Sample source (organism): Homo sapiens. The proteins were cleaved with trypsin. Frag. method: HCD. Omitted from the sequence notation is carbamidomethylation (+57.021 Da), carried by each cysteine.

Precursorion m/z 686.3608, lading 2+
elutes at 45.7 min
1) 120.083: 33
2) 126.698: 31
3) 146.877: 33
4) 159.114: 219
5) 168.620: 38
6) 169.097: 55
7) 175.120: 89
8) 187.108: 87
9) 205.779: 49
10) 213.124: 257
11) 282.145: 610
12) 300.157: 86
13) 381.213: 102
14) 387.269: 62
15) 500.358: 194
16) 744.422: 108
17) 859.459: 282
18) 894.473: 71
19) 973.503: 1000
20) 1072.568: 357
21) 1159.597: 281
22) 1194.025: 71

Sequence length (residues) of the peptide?
12 amino acid residues.

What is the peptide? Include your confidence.
[Acetyl]-AVSVNDEDLLVR - 0.99

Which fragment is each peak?
int VS-CO 159.11 | int VS-H2O 169.10 | y1 175.12 | int VS 187.11 | b2 213.12 | b3-H2O 282.15 | b3 300.16 | b4-H2O 381.21 | y3 387.27 | y4 500.36 | y6 744.42 | y7 859.46 | y8 973.50 | y9 1072.57 | y10 1159.60

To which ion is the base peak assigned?
That peak, m/z 973.503, is y8: the last 8 residues (NDEDLLVR), charge 1+.

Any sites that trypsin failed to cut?
No missed cleavages.